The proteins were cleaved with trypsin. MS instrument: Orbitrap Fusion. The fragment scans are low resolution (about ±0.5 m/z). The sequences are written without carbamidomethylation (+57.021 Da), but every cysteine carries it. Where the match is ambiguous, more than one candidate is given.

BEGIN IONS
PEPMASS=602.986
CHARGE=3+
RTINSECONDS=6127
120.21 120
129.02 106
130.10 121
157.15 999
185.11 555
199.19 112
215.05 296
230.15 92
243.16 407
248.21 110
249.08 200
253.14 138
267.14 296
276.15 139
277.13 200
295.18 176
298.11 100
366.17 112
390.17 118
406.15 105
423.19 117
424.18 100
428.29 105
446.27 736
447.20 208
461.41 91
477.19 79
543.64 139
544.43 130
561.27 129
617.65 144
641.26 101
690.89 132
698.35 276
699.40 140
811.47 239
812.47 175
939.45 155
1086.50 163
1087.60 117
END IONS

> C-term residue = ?
K (lysine).

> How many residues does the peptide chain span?
A total of 15 residues.

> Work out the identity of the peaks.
[(248.21, "y2 +TK"), (446.27, "y4 +PT"), (561.27, "y5 +D"), (698.35, "y6 +H"), (811.47, "y7 +I"), (939.45, "y8 +Q"), (1086.50, "y9 +F"), (543.64, "y9^2+"), (617.65, "y10^2+ +F"), (690.89, "y11^2+ +F"), (185.11, "b2 +AL"), (298.11, "b3 +L"), (129.02, "y1-H2O"), (130.10, "y1-NH3"), (230.15, "y2-H2O"), (428.29, "y4-H2O"), (157.15, "a2"), (406.15, "y7^2+ or y10-H2O^3+"), (120.21, "imm F"), (447.20, "y4 M+1"), (699.40, "y6 M+1"), (1087.60, "y9 M+1")]

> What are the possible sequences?
ALLEFFFQIHDPTTK
Match probability: 0.99